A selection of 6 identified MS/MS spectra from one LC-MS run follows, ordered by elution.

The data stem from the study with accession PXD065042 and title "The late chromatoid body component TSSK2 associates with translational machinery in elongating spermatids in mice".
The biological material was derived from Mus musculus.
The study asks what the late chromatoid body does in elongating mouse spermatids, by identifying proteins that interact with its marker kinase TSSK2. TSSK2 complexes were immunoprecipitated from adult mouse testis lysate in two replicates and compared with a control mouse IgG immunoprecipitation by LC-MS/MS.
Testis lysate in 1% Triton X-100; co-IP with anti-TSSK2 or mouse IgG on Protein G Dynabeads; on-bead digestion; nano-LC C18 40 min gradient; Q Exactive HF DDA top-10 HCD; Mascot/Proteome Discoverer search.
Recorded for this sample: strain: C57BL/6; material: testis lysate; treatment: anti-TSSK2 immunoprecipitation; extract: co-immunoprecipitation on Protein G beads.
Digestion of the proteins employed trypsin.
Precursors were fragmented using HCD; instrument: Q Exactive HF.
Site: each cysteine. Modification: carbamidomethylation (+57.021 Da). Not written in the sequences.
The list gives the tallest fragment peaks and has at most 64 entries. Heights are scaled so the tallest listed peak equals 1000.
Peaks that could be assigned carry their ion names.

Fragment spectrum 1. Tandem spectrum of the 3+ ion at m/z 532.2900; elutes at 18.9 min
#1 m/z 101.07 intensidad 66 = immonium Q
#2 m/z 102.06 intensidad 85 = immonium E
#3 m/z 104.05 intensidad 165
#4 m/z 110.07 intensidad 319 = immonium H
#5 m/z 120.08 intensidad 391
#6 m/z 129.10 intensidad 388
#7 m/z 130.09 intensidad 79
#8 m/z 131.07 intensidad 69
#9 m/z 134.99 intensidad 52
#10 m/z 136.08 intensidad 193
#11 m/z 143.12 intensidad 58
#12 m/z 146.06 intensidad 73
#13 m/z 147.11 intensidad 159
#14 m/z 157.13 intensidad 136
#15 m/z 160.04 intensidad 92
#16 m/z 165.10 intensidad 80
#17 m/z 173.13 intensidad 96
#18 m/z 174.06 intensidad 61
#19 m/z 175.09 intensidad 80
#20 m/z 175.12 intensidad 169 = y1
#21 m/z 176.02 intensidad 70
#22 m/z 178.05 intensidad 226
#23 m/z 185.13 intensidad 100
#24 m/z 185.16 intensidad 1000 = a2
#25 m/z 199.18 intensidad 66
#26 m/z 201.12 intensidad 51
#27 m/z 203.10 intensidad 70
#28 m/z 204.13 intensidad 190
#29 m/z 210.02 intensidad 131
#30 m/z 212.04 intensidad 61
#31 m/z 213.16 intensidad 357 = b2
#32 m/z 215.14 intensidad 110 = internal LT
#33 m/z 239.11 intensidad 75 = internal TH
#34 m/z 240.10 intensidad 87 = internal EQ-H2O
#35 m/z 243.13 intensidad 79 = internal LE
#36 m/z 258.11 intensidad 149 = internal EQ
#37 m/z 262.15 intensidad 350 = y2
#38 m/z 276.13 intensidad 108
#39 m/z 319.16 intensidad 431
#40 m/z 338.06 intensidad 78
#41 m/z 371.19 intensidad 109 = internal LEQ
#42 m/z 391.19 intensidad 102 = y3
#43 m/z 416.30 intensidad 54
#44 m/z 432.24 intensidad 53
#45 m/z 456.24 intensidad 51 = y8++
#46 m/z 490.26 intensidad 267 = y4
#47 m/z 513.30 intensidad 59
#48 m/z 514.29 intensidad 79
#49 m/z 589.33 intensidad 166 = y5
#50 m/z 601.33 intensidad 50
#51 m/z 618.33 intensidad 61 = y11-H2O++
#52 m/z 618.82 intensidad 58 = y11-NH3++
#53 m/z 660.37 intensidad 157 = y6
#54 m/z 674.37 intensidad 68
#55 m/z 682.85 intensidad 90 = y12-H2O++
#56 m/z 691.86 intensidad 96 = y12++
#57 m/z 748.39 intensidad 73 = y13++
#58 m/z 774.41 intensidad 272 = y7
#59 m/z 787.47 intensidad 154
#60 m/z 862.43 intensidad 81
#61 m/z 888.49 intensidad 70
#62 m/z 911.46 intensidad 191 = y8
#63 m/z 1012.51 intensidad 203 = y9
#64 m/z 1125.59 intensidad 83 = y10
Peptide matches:
#1 VLEQLTHNAVVESR - very strong, 99%
Precursor error: +0.4 ppm
Backbone bonds with an ion: 12 of 13
Observed mass: 1593.848 Da

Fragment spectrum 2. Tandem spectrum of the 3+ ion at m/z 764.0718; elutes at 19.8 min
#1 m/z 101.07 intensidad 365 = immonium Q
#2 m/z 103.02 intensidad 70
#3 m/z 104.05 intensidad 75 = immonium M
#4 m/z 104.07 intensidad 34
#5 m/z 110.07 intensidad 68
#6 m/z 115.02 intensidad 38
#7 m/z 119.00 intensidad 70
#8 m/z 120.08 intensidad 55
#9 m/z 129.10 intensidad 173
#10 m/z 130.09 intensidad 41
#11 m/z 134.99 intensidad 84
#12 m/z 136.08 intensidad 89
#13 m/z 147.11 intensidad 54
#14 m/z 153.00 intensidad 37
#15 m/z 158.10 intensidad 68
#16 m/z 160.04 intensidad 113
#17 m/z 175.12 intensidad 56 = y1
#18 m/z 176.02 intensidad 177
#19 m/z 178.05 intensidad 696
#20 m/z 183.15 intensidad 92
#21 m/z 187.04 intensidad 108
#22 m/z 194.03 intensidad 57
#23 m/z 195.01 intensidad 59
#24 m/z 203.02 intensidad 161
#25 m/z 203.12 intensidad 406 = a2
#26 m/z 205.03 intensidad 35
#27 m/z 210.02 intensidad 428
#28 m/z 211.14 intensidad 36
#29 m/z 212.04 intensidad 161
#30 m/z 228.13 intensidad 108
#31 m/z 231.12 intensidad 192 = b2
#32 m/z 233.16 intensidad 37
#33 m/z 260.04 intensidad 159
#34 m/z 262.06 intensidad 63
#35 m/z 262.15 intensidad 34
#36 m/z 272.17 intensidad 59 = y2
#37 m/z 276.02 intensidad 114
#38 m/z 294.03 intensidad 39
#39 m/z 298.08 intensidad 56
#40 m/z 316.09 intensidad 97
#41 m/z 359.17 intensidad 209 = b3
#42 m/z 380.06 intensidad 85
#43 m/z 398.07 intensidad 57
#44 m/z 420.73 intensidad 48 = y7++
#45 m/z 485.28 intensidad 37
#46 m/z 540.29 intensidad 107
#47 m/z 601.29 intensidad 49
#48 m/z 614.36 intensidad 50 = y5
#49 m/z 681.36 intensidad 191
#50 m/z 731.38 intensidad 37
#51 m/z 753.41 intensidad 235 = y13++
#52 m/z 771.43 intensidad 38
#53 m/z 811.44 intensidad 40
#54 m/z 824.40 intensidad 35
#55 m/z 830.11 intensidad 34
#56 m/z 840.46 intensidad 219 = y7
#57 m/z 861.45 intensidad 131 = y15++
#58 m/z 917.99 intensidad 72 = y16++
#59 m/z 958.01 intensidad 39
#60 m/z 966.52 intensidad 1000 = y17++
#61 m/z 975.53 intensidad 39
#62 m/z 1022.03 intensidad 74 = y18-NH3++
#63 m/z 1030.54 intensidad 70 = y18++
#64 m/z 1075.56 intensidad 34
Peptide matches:
#1 MVQPITDQRGPVQPETLQPR - strong, 90%
Precursor error: +1.6 ppm
Backbone bonds with an ion: 9 of 19
Observed mass: 2289.194 Da

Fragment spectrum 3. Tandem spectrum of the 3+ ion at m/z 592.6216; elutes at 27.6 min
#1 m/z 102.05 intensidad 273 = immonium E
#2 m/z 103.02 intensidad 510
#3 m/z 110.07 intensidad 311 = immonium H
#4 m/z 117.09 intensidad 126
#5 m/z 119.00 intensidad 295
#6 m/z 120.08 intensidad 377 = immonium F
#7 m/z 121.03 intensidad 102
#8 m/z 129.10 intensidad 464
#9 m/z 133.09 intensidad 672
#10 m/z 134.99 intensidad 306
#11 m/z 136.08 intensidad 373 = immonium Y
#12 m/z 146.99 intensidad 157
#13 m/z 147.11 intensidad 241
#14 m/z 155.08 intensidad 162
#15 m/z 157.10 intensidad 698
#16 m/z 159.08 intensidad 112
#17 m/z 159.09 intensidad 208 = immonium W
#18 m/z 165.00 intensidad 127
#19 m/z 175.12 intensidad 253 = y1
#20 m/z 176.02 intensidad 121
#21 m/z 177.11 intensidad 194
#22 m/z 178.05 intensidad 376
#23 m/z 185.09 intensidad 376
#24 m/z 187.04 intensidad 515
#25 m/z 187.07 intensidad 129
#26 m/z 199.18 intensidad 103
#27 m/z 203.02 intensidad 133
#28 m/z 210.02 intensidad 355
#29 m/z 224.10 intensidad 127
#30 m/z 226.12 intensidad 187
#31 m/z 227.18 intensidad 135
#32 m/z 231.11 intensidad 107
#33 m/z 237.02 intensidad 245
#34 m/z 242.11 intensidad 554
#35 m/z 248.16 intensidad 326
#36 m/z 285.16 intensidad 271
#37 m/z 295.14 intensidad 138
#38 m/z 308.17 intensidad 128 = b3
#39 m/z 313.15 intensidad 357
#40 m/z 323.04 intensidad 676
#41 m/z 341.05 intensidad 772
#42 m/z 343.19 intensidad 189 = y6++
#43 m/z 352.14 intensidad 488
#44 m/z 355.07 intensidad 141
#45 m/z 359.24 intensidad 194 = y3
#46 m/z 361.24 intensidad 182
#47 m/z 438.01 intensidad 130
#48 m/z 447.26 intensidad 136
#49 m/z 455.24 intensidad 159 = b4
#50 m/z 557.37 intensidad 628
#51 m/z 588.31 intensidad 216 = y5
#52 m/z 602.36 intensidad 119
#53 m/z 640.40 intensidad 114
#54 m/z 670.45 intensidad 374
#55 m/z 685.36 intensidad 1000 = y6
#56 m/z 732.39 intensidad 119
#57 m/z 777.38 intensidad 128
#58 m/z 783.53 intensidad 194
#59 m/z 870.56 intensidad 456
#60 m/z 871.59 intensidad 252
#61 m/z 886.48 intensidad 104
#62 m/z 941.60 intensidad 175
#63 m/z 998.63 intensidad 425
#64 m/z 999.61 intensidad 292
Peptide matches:
#1 GLHFWYTGEPNDALR - strong, 90%
Precursor error: +0.1 ppm
Backbone bonds with an ion: 6 of 14
Observed mass: 1774.843 Da
Looks chimeric with: SPGASLLPVLTK, 2+, precursor 591.86. Ions: y1 147.11, b2 185.09, b3 242.11, y2 248.16, b4 313.15, y3 361.24, y5 557.37, y6 670.45, y7 783.53, y8 870.56, y9 941.60, y10 998.63

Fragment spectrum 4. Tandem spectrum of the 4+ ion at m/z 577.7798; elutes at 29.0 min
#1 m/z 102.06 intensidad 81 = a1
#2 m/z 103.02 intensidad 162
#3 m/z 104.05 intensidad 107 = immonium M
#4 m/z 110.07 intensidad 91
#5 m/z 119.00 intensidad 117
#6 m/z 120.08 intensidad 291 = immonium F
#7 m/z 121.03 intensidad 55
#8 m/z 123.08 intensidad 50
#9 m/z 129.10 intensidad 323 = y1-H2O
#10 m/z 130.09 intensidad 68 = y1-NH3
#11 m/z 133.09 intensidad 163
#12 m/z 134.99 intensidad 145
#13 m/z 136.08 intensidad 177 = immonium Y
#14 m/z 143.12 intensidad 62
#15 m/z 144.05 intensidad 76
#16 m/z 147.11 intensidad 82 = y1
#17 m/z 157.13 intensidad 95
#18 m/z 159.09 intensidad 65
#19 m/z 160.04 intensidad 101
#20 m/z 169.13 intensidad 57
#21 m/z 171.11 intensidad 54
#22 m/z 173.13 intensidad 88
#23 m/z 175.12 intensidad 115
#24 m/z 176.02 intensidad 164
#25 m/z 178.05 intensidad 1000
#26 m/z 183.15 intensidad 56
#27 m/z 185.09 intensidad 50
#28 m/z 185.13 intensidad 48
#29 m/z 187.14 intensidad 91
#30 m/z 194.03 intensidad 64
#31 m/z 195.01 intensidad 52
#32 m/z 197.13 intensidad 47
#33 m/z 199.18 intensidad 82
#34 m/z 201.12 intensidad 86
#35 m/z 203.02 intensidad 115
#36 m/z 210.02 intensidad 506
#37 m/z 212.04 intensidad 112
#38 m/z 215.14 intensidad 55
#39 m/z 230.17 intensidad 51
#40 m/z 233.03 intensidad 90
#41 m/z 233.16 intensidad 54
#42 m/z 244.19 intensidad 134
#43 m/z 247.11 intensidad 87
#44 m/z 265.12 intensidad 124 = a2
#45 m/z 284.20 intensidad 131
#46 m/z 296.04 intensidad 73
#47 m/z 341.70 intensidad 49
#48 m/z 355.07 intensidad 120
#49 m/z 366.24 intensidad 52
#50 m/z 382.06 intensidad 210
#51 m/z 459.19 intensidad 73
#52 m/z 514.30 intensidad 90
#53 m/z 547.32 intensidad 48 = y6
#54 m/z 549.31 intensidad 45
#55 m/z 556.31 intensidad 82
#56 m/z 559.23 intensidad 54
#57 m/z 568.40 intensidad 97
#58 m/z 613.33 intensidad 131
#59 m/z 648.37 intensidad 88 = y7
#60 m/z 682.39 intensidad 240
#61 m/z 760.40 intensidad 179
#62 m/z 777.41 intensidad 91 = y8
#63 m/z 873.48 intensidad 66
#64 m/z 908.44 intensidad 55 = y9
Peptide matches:
#1 EYTTICRLESFMETGKGASK - strong, 90%
Precursor error: +1.1 ppm
Backbone bonds with an ion: 5 of 19
Observed mass: 2307.090 Da

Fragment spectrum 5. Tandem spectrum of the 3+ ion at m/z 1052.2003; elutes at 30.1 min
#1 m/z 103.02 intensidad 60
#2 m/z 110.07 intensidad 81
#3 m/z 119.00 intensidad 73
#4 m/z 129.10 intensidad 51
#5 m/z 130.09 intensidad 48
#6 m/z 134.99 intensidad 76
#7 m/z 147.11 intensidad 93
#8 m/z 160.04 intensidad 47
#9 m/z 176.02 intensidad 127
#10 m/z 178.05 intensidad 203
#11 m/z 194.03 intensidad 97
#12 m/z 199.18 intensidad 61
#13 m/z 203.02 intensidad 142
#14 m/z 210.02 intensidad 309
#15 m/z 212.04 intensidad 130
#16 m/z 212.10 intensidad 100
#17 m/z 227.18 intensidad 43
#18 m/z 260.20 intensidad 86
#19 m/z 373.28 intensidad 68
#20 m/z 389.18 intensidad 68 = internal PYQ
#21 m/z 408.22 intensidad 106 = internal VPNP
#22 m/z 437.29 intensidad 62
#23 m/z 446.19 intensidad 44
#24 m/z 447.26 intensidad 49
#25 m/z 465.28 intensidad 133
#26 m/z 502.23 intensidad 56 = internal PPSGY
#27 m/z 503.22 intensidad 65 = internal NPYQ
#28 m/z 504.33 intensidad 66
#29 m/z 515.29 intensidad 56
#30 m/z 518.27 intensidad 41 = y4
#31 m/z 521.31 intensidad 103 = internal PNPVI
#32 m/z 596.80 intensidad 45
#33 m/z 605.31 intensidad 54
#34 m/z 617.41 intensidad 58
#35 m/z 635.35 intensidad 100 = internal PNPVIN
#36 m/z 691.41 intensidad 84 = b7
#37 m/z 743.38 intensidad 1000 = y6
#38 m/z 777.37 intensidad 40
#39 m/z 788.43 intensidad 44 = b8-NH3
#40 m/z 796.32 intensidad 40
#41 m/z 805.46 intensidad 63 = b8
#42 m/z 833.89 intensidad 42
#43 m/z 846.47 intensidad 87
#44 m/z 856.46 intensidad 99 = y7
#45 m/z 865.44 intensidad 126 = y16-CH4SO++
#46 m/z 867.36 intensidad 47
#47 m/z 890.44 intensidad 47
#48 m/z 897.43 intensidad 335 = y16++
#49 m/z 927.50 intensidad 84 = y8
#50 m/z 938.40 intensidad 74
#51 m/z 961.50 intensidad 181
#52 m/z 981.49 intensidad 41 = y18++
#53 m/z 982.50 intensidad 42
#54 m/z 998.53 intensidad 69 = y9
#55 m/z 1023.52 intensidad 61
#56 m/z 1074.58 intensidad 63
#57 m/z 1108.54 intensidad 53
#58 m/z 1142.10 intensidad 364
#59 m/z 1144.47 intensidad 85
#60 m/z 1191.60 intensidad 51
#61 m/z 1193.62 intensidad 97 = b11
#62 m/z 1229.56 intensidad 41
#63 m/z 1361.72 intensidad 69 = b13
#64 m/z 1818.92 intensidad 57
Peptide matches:
#1 AVPNPVINPYQPAPPSGYFM[+15.9949]AAIPQTQNR - strong, 90%
Precursor error: +2.7 ppm
Backbone bonds with an ion: 9 of 28
Observed mass: 3153.579 Da

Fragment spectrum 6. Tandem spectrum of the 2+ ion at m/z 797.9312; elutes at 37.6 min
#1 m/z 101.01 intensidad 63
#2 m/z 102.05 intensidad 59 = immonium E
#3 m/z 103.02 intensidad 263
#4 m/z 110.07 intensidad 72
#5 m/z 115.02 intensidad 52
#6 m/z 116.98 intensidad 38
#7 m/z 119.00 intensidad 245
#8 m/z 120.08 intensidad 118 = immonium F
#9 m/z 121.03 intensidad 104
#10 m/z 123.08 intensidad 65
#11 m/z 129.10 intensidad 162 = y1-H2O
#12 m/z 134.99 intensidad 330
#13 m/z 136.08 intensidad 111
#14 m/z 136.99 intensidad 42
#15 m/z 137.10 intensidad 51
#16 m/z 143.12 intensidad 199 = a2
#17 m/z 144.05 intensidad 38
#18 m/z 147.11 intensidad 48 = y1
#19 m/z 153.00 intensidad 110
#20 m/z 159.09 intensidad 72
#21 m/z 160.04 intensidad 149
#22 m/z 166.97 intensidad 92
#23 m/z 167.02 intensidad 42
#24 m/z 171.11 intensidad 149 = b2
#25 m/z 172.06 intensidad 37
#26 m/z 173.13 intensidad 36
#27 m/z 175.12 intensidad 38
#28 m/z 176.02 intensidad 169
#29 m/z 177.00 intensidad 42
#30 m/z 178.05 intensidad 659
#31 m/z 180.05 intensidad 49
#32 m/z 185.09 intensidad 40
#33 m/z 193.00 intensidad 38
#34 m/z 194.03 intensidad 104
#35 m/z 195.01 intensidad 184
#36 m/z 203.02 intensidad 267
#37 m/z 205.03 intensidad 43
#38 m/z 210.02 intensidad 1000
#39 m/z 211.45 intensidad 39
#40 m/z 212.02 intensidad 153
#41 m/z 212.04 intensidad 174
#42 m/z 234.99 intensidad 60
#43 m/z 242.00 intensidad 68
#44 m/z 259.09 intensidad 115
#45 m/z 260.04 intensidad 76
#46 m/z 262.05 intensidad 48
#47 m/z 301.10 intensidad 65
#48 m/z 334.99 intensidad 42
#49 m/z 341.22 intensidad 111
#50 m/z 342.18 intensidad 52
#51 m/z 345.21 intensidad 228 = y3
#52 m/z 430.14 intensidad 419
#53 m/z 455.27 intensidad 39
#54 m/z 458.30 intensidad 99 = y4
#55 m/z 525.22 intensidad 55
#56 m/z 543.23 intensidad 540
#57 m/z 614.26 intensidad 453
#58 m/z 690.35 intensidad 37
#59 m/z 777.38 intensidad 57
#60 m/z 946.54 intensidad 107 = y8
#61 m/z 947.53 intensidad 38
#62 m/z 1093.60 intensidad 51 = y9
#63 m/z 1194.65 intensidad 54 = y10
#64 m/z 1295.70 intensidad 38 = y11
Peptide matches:
#1 GLETTFFPMILPTK - strong, 90%
Precursor error: +0.1 ppm
Backbone bonds with an ion: 8 of 13
Observed mass: 1593.848 Da